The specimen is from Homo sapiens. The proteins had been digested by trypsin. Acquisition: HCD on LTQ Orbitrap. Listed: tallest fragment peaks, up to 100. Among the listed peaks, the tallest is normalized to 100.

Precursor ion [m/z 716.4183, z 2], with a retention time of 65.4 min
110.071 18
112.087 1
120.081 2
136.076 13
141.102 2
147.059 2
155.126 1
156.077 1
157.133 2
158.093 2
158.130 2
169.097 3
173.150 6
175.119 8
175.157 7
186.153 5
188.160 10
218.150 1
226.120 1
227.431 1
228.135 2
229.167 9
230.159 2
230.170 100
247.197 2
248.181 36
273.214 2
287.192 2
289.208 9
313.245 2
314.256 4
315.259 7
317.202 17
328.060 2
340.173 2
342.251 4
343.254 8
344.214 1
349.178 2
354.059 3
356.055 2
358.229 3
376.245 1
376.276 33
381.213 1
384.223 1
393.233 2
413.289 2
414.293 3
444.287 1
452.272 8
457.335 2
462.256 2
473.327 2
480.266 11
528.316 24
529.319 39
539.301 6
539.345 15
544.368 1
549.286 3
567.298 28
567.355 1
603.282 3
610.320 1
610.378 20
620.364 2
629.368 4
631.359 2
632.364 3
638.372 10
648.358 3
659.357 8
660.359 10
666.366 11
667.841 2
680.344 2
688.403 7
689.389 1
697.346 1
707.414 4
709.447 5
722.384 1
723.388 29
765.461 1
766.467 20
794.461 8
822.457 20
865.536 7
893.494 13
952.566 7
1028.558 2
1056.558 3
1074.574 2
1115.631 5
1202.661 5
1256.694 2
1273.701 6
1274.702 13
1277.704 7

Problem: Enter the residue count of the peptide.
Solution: Its length is 9 residues.

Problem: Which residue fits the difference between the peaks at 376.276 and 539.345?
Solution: The residue mass of tyrosine (Y) is 163.063, which matches the gap of 163.069.

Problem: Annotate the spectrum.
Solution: 376.276 is y1; 539.345 is y2; 610.378 is y3; 709.447 is y4; 766.467 is y5; 865.536 is y6; 952.566 is y7; 1115.631 is y8; 317.202 is b1; 480.266 is b2; 567.298 is b3; 666.366 is b4; 723.388 is b5; 822.457 is b6; 893.494 is b7; 1056.558 is b8; 462.256 is b2-18; 549.286 is b3-18; 648.358 is b4-18; 289.208 is a1; 452.272 is a2; 539.301 is a3; 638.372 is a4; 794.461 is a6; 1028.558 is a8; 707.414 is prec-18^2; 228.135 is internal GVA; 136.076 is immonium Y; 230.170 is tag ion

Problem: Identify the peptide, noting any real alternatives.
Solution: [TMT6plex]-SYSVGVAYK[TMT6plex], 0.99

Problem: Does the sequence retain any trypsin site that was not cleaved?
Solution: Zero.

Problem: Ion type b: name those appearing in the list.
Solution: b1, b2, b3, b4, b5, b6, b7 and b8.